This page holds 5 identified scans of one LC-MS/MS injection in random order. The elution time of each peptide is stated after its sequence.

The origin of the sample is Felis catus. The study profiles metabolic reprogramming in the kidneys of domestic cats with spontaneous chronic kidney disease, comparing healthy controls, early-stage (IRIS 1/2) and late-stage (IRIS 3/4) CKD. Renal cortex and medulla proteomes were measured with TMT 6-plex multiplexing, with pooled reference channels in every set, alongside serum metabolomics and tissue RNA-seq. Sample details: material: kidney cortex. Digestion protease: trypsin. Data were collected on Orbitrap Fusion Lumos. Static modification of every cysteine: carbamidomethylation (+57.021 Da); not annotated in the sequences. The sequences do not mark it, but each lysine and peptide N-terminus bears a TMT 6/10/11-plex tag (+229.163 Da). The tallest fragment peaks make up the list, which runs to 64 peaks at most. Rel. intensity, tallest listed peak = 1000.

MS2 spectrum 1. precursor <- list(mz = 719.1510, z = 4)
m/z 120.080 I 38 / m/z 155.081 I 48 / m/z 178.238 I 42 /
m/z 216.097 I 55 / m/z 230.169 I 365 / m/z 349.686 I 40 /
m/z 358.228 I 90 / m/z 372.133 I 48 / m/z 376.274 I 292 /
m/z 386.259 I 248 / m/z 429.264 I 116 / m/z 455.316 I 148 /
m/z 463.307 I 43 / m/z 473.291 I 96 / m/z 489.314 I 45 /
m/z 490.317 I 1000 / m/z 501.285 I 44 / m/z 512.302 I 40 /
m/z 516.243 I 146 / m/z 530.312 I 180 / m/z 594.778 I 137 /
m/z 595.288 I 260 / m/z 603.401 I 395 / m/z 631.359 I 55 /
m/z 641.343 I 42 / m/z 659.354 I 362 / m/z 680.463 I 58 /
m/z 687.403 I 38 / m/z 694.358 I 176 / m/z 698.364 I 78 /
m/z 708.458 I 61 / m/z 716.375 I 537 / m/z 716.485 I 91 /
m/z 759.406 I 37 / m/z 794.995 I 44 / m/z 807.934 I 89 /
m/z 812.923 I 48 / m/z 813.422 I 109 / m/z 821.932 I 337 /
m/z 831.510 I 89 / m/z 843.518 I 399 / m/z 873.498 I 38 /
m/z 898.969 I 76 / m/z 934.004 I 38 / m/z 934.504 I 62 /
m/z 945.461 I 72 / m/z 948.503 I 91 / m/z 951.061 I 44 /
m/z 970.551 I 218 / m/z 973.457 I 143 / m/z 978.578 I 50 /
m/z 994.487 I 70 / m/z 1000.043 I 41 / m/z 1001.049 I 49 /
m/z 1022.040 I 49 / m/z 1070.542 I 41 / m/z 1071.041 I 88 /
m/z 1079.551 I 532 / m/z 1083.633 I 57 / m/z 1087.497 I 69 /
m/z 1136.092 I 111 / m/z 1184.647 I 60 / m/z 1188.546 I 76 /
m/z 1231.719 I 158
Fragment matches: 376.274 is y1 +K, 490.317 is y2 +N, 603.401 is y3 +I, 716.485 is y4 +L, 831.510 is y5 +D, 978.578 is y6 +F, 1231.719 is y9 +PGV, 794.995 is y10^2 +K, 843.518 is y11^2 +P, 951.061 is y13^2 +NT, 358.228 is b1 +Q, 429.264 is b2 +A, 530.312 is b3 +T, 659.354 is b4 +E, 716.375 is b5 +G, 813.422 is b6 +P, 973.457 is b7 +C, 1087.497 is b8 +N, 1188.546 is b9 +T, 821.932 is b11^2 +PK, 898.969 is b13^2 +PG, 948.503 is b14^2 +V, 1022.040 is b15^2 +F, 1079.551 is b16^2 +D, 1136.092 is b17^2 +L, 473.291 is y2-NH3, 512.302 is b3-H2O, 641.343 is b4-H2O, 698.364 is b5-H2O, 812.923 is b11-H2O^2, 1070.542 is b16-H2O^2, 1071.041 is b16-NH3^2, 631.359 is a4, 945.461 is a7, 155.081 is internal-GP, 216.097 is internal-NT, 372.133 is internal-PCN, 455.316 is internal-PK, 516.243 is internal-PGVFD, 708.458 is internal-PKPGV, 120.080 is immonium F, 230.169 is whole tag
Potential peptides: {"QATEGPCNTPKPGVFDLINK": "99%"}
RT: 121.2 min

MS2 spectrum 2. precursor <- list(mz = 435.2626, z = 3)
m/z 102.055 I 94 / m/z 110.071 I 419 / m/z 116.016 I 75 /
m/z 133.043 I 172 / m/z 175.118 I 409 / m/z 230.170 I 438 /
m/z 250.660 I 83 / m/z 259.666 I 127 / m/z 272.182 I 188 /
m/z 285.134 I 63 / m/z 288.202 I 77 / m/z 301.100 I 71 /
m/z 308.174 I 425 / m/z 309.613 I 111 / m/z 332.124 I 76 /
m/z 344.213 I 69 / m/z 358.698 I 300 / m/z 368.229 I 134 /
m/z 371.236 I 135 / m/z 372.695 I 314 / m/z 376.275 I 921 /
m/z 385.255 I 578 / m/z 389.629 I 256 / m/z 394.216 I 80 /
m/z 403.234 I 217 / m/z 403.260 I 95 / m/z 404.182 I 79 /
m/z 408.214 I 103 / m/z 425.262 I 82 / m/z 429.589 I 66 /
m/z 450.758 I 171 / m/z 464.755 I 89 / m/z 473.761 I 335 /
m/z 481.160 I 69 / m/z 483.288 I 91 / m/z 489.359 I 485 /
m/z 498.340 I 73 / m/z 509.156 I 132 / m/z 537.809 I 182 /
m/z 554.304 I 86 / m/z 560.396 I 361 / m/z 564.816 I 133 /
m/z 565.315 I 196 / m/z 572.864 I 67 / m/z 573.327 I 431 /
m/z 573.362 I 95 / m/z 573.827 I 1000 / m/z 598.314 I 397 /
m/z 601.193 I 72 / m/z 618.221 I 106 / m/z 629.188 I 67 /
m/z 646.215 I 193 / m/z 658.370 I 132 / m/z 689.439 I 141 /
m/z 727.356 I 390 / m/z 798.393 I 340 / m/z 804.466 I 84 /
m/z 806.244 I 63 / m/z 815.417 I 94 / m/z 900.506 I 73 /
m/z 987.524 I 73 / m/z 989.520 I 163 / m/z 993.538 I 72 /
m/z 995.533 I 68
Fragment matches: 376.275 is y1 +K, 489.359 is y2 +I, 560.396 is y3 +A, 689.439 is y4 +E, 804.466 is y5 +D, 344.213 is b1 +N, 250.660 is b2^2 +R, 308.174 is b3^2 +D, 372.695 is b4^2 +E, 815.417 is b5 +A, 408.214 is b5^2, 464.755 is b6^2 +I, 483.288 is b2-NH3, 598.314 is b3-NH3, 727.356 is b4-NH3, 798.393 is b5-NH3, 429.589 is precursor-NH3^3, 102.055 is immonium E, 230.170 is whole tag
Potential peptides: {"NRDEAIK": "99%"}
RT: 22.6 min

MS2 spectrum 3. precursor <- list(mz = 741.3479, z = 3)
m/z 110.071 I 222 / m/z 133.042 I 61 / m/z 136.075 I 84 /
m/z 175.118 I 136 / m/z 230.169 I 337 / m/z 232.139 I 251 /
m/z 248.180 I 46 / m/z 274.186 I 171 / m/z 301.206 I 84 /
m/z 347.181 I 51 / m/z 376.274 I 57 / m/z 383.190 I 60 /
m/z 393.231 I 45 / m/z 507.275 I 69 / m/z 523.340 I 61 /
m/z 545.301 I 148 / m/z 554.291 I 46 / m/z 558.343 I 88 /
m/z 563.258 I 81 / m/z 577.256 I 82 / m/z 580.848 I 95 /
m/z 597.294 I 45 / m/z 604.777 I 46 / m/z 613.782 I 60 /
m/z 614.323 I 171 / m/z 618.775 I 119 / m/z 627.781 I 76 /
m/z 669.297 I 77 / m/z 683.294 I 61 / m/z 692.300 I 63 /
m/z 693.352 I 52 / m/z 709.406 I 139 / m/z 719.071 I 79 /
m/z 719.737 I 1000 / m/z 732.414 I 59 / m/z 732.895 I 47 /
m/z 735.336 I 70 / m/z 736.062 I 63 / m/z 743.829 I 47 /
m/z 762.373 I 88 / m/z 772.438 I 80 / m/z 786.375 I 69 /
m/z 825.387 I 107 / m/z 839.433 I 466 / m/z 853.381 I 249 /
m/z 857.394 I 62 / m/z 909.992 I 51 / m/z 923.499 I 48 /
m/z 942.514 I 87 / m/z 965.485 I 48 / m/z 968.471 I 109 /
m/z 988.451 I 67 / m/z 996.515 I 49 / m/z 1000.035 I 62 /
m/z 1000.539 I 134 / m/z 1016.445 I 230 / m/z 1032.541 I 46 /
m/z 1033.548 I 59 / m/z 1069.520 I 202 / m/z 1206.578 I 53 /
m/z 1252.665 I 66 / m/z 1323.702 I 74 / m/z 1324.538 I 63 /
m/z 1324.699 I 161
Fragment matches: 175.118 is y1 +R, 232.139 is y2 +G, 614.323 is y6, 839.433 is y8 +PQ, 968.471 is y9 +E, 1069.520 is y10 +T, 1206.578 is y11 +H, 393.231 is b1 +Y, 507.275 is b2 +N, 693.352 is b3 +W, 853.381 is b4 +C, 1016.445 is b5 +Y, 577.256 is b6^2 +H, 627.781 is b7^2 +T, 692.300 is b8^2 +E, 597.294 is y6-NH3, 618.775 is b7-H2O^2, 683.294 is b8-H2O^2, 825.387 is a4, 988.451 is a5, 735.336 is precursor-H2O^3, 383.190 is internal-PGLD, 110.071 is immonium H, 133.042 is immonium C(cam), 136.075 is immonium Y, 230.169 is whole tag
Potential peptides: {"YNWCYHTEPQPGLDGR": "99%"}
RT: 70.9 min

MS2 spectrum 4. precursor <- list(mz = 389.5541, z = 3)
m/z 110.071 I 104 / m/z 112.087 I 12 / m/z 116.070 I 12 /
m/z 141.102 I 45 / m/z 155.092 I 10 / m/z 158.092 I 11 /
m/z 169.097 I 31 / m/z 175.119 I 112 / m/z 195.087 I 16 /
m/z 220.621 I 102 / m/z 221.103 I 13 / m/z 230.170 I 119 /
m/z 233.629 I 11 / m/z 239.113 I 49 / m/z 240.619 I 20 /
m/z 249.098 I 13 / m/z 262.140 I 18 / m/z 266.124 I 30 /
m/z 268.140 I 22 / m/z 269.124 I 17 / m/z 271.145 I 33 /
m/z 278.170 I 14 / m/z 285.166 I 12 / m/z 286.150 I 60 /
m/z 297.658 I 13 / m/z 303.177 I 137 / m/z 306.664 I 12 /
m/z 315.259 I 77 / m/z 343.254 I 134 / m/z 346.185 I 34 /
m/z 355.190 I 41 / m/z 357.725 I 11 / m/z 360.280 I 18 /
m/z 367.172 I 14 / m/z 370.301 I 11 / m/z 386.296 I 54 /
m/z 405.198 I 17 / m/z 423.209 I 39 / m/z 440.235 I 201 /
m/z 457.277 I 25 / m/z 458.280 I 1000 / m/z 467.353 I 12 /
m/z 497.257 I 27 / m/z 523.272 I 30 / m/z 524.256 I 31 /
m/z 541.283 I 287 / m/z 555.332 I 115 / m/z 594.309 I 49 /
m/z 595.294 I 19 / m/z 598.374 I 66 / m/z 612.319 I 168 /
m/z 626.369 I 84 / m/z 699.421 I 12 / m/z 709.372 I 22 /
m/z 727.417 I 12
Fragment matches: 175.119 is y1 +R, 303.177 is y2 +Q, 440.235 is y3 +H, 220.621 is y3^2, 541.283 is y4 +T, 271.145 is y4^2, 612.319 is y5 +A, 306.664 is y5^2, 709.372 is y6 +P, 355.190 is y6^2, 343.254 is b1 +I, 458.280 is b2 +D, 555.332 is b3 +P, 626.369 is b4 +A, 727.417 is b5 +T, 158.092 is y1-NH3, 285.166 is y2-H2O, 286.150 is y2-NH3, 423.209 is y3-NH3, 523.272 is y4-H2O, 524.256 is y4-NH3, 262.140 is y4-H2O^2, 594.309 is y5-H2O, 595.294 is y5-NH3, 297.658 is y5-H2O^2, 346.185 is y6-H2O^2, 315.259 is a1, 598.374 is a4, 699.421 is a5, 141.102 is internal-PA-CO, 169.097 is internal-PA, 221.103 is internal-TH-H2O, 239.113 is internal-TH, 266.124 is internal-HQ, 367.172 is internal-THQ, 110.071 is immonium H, 112.087 is immonium R-NH3, 230.170 is whole tag
Potential peptides: {"IDPATHQR": "99%"}
RT: 21.4 min

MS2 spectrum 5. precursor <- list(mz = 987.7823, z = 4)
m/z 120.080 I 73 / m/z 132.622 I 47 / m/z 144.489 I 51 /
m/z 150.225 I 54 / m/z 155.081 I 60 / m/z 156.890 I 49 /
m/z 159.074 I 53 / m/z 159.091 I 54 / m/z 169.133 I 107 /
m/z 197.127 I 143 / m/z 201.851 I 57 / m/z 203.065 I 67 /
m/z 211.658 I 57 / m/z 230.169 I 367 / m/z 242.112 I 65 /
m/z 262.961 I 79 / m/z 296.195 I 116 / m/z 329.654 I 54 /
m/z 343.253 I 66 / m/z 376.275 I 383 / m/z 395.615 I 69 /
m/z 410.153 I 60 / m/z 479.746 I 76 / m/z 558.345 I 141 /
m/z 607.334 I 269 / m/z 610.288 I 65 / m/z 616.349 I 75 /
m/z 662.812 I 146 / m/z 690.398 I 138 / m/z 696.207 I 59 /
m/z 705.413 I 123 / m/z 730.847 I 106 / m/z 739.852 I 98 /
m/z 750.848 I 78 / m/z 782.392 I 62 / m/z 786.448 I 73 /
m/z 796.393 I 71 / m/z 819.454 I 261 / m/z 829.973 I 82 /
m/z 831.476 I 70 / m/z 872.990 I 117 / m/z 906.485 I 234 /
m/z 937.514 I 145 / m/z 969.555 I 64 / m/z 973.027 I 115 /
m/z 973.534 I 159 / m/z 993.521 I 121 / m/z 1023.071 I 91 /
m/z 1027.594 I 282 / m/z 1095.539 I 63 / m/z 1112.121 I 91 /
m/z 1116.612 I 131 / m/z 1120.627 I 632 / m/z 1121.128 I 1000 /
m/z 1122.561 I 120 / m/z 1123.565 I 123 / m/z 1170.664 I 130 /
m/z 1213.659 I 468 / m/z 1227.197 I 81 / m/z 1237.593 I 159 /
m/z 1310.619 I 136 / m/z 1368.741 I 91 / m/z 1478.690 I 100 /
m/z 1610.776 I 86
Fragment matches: 376.275 is y1 +K, 690.398 is y4 +AQD, 1116.612 is y8, 1213.659 is y9 +P, 607.334 is y9^2, 872.990 is y12^2 +SSK, 937.514 is y13^2 +E, 973.027 is y14^2 +A, 1120.627 is y17^2 +PVV, 343.253 is b1 +L, 558.345 is b3 +QS, 705.413 is b4 +F, 819.454 is b5 +N, 906.485 is b6 +S, 993.521 is b7 +S, 1122.561 is b8 +E, 1237.593 is b9 +D, 1112.121 is y17-NH3^2, 1478.690 is b12-H2O, 169.133 is internal-VP-CO, 197.127 is internal-VP, 203.065 is internal-DS, 296.195 is internal-VPV, 120.080 is immonium F, 230.169 is whole tag, 973.534 is y14^2 M+1, 1121.128 is y17^2 M+1, 1123.565 is b8 M+1
Potential peptides: {"LQSFNSSEDSATLVPVVAESSKPPETVAQDK": "99%"}
RT: 132.5 min